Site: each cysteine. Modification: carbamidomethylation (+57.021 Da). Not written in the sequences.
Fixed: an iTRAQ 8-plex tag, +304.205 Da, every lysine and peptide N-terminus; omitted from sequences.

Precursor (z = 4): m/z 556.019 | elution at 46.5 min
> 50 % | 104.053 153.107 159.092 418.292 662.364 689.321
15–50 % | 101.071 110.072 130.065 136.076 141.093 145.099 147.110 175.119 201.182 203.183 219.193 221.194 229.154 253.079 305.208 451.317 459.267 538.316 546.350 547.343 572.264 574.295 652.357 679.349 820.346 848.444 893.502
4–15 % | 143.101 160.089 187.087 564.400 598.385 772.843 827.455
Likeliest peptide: LQMAQSDANQINNLYR with a calcium ion in place of two protons (+37.947 Da) (unlocalised)
Reliability: 35%
Not ruled out: anything else (65%)
Measured neutral mass: 2220.047 Da
What each peak is: immonium Q = 101.071 | immonium M = 104.053 | immonium Y = 136.076 | y1 = 175.119 | b1 = 418.292 | b2 = 546.350 | y5 = 679.349 | y13^2+ = 772.843

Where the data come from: Sample organism: Penaeus vannamei. Sample conditions: material: hepatopancreas; treatment: white spot syndrome virus infection; time: 12 h post infection. Digestion was done with trypsin. Instrument for these spectra: Q Exactive HF.